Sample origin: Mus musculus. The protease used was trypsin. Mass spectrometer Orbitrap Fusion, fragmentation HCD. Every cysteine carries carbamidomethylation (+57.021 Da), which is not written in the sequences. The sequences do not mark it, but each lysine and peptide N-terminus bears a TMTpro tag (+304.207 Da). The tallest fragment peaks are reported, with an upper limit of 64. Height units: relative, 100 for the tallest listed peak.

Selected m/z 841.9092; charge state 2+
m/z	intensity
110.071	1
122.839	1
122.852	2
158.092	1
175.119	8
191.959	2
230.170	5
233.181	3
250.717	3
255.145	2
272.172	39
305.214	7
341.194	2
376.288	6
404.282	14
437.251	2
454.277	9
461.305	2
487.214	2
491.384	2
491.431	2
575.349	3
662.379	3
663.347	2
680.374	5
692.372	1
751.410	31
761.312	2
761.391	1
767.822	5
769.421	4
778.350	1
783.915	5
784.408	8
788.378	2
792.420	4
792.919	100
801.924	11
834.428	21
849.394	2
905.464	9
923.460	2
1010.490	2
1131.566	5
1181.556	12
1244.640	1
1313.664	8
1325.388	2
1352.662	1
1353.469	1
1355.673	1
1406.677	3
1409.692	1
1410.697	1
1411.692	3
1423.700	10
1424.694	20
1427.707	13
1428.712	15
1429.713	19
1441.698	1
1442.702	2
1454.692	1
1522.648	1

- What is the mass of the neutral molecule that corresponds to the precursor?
  1681.804 Da, which is the difference m/z − 1.00728 multiplied by 2.

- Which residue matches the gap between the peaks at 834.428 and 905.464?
  The two peaks differ by 71.036; this matches alanine (A), residue mass 71.037.

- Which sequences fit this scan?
  VGNSGDAPELS(+79.97)PR
Est. probability: 99%
Other possibilities: n/a

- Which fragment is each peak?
  792.919 [precursor-H3PO4++], 272.172 [y2], 751.410 [y7-H3PO4], 834.428 [b6], 404.282 [b1], 1181.556 [y12-H3PO4], 454.277 [y4-H3PO4], 905.464 [b7], 1313.664 [b11-H3PO4], 175.119 [y1], 305.214 [tag ion], 376.288 [a1], 680.374 [y6-H3PO4], 1131.566 [b9], 575.349 [b3], 662.379 [b4], 461.305 [b2], 1010.490 [y10-H3PO4], 923.460 [y9-H3PO4], 341.194 [y3-H3PO4], 849.394 [y7], 255.145 [y2-NH3], 1244.640 [b10], 158.092 [y1-NH3], 778.350 [y6]

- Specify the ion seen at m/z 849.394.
  The signal at m/z 849.394 corresponds to y7, namely the last 7 residues (APELSPR), charge 1+.